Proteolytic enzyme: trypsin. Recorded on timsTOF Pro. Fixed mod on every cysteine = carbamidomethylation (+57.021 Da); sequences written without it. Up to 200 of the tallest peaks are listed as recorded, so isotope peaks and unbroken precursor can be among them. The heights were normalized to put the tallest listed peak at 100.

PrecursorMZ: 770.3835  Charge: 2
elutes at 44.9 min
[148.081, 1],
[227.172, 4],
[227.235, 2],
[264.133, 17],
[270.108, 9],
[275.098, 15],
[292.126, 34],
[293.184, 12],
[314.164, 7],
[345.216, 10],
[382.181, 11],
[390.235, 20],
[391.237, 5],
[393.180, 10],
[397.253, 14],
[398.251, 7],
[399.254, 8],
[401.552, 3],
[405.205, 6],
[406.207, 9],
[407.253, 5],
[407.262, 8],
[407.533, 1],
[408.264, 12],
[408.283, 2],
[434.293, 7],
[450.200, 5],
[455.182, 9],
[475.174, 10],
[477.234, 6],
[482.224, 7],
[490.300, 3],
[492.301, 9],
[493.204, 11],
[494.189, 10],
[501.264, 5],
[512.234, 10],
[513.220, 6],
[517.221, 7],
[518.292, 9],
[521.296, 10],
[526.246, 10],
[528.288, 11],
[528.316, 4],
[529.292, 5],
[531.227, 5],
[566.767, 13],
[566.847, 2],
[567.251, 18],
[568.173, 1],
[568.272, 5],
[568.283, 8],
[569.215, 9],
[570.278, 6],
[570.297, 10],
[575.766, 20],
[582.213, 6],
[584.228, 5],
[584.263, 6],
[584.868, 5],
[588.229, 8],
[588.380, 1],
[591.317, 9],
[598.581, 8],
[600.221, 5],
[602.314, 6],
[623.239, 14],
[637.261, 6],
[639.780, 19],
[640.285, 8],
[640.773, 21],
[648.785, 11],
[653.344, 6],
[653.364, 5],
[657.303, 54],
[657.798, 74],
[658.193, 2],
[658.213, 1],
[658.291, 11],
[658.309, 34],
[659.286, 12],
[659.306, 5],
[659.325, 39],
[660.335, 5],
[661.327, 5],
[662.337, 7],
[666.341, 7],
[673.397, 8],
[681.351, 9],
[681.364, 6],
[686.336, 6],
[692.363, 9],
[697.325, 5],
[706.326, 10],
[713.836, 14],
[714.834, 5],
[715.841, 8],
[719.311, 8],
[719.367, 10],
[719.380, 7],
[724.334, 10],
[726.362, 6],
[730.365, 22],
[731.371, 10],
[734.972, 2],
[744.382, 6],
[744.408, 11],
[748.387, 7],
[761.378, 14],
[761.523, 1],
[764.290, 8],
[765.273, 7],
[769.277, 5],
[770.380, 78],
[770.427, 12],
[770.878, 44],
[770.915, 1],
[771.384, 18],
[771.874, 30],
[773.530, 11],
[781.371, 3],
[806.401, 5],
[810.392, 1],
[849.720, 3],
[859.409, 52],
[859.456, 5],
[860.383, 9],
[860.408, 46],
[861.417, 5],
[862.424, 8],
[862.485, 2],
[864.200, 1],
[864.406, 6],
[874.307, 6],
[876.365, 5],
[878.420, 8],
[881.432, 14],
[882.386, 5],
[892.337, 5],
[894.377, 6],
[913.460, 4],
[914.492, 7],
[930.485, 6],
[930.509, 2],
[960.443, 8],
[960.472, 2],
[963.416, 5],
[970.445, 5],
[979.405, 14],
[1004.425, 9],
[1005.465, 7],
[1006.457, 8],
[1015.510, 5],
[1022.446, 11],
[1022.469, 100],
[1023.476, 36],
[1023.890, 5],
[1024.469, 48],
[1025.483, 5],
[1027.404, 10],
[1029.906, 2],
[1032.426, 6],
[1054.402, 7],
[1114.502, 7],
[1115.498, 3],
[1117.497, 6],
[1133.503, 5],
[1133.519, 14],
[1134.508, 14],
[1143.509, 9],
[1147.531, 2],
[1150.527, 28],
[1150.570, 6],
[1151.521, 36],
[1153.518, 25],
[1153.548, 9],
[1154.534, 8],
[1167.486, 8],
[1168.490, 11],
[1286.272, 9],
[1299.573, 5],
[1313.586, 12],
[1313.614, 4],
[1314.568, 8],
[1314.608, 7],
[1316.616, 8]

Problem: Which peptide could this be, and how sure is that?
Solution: LLYQYEAMMHLK, probability 0.99

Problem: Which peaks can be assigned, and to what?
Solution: y3 = 397.253, y4 = 528.288, y5 = 659.325, y6 = 730.365, y7 = 859.409, y8 = 1022.469, y9 = 1150.527, y9++ = 575.766, y10 = 1313.586, y10++ = 657.303, y11++ = 713.836, b2 = 227.172, b3 = 390.235, b4 = 518.292, b5 = 681.351, b6 = 810.392, b7 = 881.432, b9 = 1143.509, b11++ = 697.325, y9-NH3 = 1133.503, y9-H2O++ = 566.767, y9-NH3++ = 567.251, y10-NH3++ = 648.785, b4-NH3 = 501.264, b7-NH3 = 864.406, a4 = 490.300, prec-H2O++ = 761.378, prec++ = 770.380, LYQY internal = 568.272, YQYE internal = 584.228, b3 M+1 = 391.237, y4 M+1 = 529.292, y10++ M+1 = 657.798, y5 M+1 = 660.335, y6 M+1 = 731.371, prec++ M+1 = 770.878, prec++ M+2 = 771.384, y7 M+1 = 860.408, y7 M+2 = 861.417, y8 M+1 = 1023.476, y9 M+1 = 1151.521

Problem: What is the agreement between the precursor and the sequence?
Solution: Expected m/z 770.3885; deviation -6.6 ppm.